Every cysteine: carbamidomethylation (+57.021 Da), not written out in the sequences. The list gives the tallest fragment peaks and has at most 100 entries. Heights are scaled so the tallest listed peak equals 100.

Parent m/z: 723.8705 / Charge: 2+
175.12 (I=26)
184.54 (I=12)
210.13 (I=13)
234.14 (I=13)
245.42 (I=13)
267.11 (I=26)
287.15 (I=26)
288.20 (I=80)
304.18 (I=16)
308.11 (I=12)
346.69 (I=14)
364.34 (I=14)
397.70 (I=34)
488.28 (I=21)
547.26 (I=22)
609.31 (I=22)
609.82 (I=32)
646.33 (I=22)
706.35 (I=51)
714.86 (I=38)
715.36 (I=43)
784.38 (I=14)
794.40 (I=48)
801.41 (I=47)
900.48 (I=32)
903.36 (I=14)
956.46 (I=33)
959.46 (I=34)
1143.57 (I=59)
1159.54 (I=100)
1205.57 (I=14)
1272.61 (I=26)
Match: FRGGEVPSEAELR
Estimated confidence: 0.99
Not ruled out: none in contention
Mods: none; Chemical formula: C62H99N19O21; Precursor mass error: +0.1 ppm; Matched intensity: 62%; Backbone bonds with an ion: 6 of 12; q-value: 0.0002; Peptide ends: one end was not made by the enzyme; Order not fixed by the main ion series: F1-R2, G3-E5, P7-E9, A10-E11
Fragment assignments: 175.12 = y1, 287.15 = b2-NH3, 288.20 = y2, 304.18 = b2, 488.28 = y4, 547.26 = b5, 646.33 = b6, 714.86 = precursor-H2O²⁺, 715.36 = precursor-NH3²⁺, 784.38 = y7-NH3, 801.41 = y7, 900.48 = y8, 959.46 = b9, 1143.57 = y11, 1159.54 = b11, 1272.61 = b12

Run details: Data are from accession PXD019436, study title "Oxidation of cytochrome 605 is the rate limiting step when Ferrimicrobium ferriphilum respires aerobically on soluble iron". Sampled organism(s): Ferrimicrobium acidiphilum DSM 19497. The sample: strain: DSM 19497; material: cells. Proteolysis: trypsin. Instrument: Orbitrap Fusion; fragmentation: HCD.